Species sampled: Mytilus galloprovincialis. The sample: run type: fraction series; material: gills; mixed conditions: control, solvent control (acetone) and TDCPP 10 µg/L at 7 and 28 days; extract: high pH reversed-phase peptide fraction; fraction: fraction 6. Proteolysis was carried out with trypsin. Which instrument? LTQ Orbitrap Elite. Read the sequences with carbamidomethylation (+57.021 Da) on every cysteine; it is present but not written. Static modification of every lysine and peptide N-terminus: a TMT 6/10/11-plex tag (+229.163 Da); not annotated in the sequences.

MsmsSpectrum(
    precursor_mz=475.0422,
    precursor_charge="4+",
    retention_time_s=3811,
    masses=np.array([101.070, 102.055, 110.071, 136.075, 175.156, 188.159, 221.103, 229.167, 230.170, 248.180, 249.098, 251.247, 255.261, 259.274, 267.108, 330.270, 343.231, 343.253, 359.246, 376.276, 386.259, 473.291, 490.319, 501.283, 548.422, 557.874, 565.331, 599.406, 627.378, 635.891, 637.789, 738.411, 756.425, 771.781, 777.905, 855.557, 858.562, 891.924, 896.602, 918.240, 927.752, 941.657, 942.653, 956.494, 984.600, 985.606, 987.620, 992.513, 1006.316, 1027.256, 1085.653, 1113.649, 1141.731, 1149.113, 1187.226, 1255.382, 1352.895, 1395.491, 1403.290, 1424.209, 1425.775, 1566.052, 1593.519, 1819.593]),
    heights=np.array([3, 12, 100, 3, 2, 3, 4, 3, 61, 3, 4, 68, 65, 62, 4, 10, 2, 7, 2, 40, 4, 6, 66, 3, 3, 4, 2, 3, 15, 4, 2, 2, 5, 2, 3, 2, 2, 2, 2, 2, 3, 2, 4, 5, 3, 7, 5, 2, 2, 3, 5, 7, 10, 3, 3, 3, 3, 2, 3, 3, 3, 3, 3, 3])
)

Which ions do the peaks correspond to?
101.070: Imm-Q
102.055: Imm-E
110.071: Imm-H
230.170: intact tag
343.253: b1
359.246: y1-NH3
376.276: y1
473.291: y2-NH3
490.319: y2
599.406: internal KIQ
627.378: y3
635.891: b7^2+
738.411: y4-H2O
756.425: y4
941.657: b4
956.494: y6
1141.731: b6

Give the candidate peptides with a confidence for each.
#1 LKIQAEEHNK | confident